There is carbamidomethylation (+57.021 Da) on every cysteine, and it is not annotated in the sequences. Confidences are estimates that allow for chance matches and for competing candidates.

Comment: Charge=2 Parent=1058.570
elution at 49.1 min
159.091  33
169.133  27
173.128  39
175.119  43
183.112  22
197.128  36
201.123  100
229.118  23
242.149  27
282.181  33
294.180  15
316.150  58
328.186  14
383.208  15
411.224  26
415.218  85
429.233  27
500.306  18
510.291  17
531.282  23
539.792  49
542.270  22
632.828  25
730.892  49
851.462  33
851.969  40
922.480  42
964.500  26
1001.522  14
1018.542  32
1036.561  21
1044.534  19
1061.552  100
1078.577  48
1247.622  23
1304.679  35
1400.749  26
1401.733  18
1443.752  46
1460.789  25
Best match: VTVDLQPVWPPVSRYGFR (fairly high, 90%)
Modified residues: none
Theoretical neutral mass: 2115.1265 Da
Residues the ladder does not order: V1-T2, V3-D4, L5-Q6, P7-V8, P10-R14, Y15-F17
Peaks accounted for: 159.091 immonium W | 169.133 internal PV-CO | 173.128 a2 | 175.119 y1 | 183.112 b2-H2O | 197.128 internal PV | 201.123 b2 | 229.118 internal DL | 242.149 internal LQ | 282.181 b3-H2O | 294.180 internal PPV | 316.150 internal TVD | 328.186 internal VDL | 383.208 internal PVW | 415.218 b4 | 429.233 internal TVDL | 510.291 b5-H2O | 531.282 y9-NH3 2+ | 539.792 y9 2+ | 542.270 y4 | 632.828 y10 2+ | 730.892 y12 2+ | 851.462 y14 2+ | 851.969 y14 2+ isotope | 964.500 y8-NH3 | 1061.552 y9-NH3 | 1078.577 y9 | 1247.622 y10-NH3 | 1400.749 b13-H2O | 1401.733 b13-NH3 | 1443.752 y12-NH3 | 1460.789 y12

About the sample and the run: Conditions of this sample: run type: standard. Which fragmentation method? HCD. The peptides are synthetic standards.